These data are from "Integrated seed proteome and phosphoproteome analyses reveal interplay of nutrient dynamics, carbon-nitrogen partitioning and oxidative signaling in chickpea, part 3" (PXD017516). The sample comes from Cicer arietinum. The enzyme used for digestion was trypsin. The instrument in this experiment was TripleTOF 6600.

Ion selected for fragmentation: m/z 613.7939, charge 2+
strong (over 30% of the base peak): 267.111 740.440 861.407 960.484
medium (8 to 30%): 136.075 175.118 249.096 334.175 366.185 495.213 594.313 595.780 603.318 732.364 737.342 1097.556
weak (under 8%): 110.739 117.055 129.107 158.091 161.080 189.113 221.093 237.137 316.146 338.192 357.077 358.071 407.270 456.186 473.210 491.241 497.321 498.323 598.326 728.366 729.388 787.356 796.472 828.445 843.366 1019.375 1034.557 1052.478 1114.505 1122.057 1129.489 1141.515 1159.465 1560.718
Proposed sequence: (ac)-SHVEELWER 99%
Molecular formula: C54H79N15O18
Monoisotopic mass: 1225.5728 Da
Precursor error: +0.4 ppm
Explained intensity: 54%
Cleavages seen: 7 of 8
Source protein: 1,3-beta-glucan synthase (LOC101492868, A0A1S2Y0K8)
Taxon: Cicer arietinum
Precursor neutral mass: 1225.573 Da
Order taken from the database: W7-E8
Assigned peaks: y1-NH3 = 158.09 | y1 = 175.12 | b2-H2O = 249.10 | b2 = 267.11 | y3-NH3 = 473.21 | b4 = 495.21 | y4 = 603.32 | y5 = 732.36 | b6 = 737.34 | y6 = 861.41 | y7 = 960.48 | b8 = 1052.48 | y8 = 1097.56